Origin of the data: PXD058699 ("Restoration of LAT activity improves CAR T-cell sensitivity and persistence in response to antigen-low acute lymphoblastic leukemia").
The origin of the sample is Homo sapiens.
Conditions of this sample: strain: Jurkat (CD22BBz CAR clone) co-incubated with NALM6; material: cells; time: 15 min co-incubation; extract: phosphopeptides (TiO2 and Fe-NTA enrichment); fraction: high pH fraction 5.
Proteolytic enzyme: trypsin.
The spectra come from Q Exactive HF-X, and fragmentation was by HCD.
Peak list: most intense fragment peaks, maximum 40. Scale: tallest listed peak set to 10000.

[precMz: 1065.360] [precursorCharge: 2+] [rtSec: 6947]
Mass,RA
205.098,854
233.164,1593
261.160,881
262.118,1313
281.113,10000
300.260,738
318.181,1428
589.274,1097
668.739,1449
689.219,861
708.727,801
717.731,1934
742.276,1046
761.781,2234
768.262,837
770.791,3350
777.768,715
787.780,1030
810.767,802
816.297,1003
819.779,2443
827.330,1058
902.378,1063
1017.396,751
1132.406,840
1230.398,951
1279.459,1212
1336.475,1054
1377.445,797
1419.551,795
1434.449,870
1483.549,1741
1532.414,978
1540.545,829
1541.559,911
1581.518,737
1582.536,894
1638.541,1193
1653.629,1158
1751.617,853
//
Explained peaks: 281.11: y2 +FD, 816.30: b6, 1532.41: b12, 589.27: b5-H3PO4, 1230.40: b10-H3PO4, 1377.45: b11-H3PO4, 689.22: b11-H3PO4++, 1434.45: b12-H3PO4, 717.73: b12-H3PO4++, 1581.52: b13-H3PO4, 1638.54: b14-H3PO4, 819.78: b14-H3PO4++, 1751.62: b15-H3PO4, 205.10: internal GF, 233.16: internal LF-CO, 261.16: internal LF, 262.12: internal GFG, 318.18: internal FGL
Putative peptide: K(+4.03)EES(+79.97)EES(+79.97)DDDM(+15.99)GFGLFD
P(correct): 99%
Mods: a SILAC label on K1, phosphorylation on S4, phosphorylation on S7 and oxidation on M11
Share of listed intensity explained: 54%